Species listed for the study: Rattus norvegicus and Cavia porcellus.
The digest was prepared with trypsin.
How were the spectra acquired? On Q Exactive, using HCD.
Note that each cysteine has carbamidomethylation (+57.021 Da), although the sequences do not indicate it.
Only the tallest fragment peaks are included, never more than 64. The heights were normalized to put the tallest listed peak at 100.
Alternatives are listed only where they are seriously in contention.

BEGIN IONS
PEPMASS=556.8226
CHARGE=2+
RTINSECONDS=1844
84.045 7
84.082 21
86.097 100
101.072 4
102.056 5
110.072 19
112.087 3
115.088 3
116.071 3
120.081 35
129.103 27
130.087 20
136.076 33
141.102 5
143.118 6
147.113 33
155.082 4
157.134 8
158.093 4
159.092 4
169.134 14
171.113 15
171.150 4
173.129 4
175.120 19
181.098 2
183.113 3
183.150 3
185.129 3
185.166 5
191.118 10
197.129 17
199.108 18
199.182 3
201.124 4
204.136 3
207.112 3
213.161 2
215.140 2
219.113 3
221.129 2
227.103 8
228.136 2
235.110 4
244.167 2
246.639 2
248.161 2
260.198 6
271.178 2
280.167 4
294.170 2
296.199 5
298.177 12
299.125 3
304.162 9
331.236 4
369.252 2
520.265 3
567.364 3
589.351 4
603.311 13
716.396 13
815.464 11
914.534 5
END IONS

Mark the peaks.
- 175.120: y1 +R
- 304.162: y2 +E
- 603.311: y5 +GLE
- 716.396: y6 +L
- 815.464: y7 +V
- 914.534: y8 +V
- 199.108: b2 +TP
- 298.177: b3 +V
- 158.093: y1-NH3
- 181.098: b2-H2O
- 280.167: b3-H2O
- 171.113: a2
- 296.199: int(PVV)
- 369.252: int(VVLG)
- 84.045: imm. E-H2O
- 86.097: imm. L/I
- 102.056: imm. E
- 112.087: imm. R-NH3

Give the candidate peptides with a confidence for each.
* TPVVLGLEER: confident, 99%

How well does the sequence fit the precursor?
The error is +6.2 ppm relative to the theoretical m/z of 556.8191.